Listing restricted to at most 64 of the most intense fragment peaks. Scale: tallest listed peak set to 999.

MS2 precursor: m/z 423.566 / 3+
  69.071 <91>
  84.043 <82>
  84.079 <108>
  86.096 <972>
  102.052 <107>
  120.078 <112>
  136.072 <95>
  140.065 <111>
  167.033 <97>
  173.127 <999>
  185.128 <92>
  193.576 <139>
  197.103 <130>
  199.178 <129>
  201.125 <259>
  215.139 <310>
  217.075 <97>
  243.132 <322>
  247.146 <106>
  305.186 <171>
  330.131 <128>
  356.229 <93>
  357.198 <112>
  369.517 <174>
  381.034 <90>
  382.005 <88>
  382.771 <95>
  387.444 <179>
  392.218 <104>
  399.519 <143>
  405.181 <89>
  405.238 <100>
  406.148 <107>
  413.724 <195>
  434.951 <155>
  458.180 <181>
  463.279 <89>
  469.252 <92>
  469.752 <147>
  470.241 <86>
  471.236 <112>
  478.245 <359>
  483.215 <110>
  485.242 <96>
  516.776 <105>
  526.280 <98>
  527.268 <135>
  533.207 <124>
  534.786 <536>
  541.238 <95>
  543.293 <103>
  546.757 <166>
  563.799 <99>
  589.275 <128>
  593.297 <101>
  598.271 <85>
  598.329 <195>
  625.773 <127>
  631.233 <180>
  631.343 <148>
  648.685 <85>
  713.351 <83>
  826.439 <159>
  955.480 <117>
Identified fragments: 84.043 is Imm-E-H2O, 84.079 is Imm-K-NH3, 86.096 is Imm-L/I, 173.127 is a2, 201.125 is b2, 215.139 is internal IE-CO, 243.132 is internal IE, 413.724 is y7++, 478.245 is y8++, 485.242 is y4, 534.786 is y9++, 598.329 is y5, 713.351 is y6, 826.439 is y7, 955.480 is y8
Peptide matches:
1. SLIELDLSHNK (99%)
Modified residues: none
Elemental formula: C55H93N15O19
Matched intensity: 46%

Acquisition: The material is from Morus alba. Sample details: material: suspension culture cells; extract: total protein, phenol extraction, tryptic digest. Protease: trypsin. MS/MS on 6550 iFunnel Q-TOF LC/MS, fragmentation by CID.